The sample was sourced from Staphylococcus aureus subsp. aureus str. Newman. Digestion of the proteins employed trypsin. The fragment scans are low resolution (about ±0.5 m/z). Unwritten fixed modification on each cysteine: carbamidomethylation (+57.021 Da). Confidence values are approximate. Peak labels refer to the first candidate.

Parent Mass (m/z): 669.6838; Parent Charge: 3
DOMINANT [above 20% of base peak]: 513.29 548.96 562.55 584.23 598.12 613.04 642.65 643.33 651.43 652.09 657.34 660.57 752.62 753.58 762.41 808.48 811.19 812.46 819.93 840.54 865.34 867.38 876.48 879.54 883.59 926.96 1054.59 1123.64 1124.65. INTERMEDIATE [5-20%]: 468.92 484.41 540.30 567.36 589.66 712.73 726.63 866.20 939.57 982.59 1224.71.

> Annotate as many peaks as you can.
484.41 -> y4 | 812.46 -> y7 | 883.59 -> y8 | 982.59 -> y9 | 584.23 -> y11^2 | 840.54 -> b7 | 513.29 -> b9^2 | 762.41 -> b14^2 | 819.93 -> b15^2 | 876.48 -> b16^2 | 926.96 -> b17^2 | 589.66 -> b11-18^2 | 811.19 -> b15-18^2

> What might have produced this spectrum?
M(ox)NK(+8)TDLINAVAEQADLTK(+8), probability 99%

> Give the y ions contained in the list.
y4, y7, y8, y9 and y11.

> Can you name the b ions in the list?
b7, b9, b14, b15, b16 and b17.